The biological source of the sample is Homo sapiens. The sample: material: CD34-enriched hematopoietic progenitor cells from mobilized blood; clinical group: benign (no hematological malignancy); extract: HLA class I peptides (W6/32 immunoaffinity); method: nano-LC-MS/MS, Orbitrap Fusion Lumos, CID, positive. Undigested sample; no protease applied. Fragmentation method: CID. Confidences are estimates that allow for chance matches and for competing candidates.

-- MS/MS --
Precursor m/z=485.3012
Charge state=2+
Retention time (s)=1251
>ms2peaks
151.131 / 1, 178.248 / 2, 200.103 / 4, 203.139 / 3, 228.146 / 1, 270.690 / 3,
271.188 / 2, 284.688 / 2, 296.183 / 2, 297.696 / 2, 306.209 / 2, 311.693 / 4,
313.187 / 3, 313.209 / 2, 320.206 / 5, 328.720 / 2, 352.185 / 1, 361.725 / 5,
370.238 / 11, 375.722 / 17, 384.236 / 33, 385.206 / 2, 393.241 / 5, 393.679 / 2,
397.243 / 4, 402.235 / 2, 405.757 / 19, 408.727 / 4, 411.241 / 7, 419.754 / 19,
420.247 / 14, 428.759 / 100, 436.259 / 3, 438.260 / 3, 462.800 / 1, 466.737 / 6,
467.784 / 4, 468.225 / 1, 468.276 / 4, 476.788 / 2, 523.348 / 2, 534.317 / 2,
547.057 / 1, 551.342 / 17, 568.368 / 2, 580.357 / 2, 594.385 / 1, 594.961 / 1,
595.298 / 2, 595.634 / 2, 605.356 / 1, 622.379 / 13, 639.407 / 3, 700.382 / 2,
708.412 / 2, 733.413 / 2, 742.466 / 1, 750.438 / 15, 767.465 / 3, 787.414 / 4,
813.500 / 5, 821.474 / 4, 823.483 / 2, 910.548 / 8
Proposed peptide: RRAAIAQAL 99%
Mods: none | Error: -0.1 ppm | Matched intensity: 43% | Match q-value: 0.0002 | Protein match: WD40 repeat-containing protein SMU1 (SMU1, Q2TAY7) | Location: 141-149 | Protein's organism: Homo sapiens
Fragment matches: int AQ 200.103; y2 203.139; b4++ 228.146; b5++ 284.688; b2-NH3 296.183; b6-NH3++ 311.693; y3-H2O 313.187; b2 313.209; b6++ 320.206; b7-NH3++ 375.722; b7++ 384.236; y4-NH3 385.206; y4 402.235; b8-NH3++ 411.241; b8++ 419.754; b4-NH3 438.260; prec-NH3++ 476.788; b5-NH3 551.342; b5 568.368; b6-NH3 622.379; b6 639.407; b7-NH3 750.438; b7 767.465; y8 813.500; b8-NH3 821.474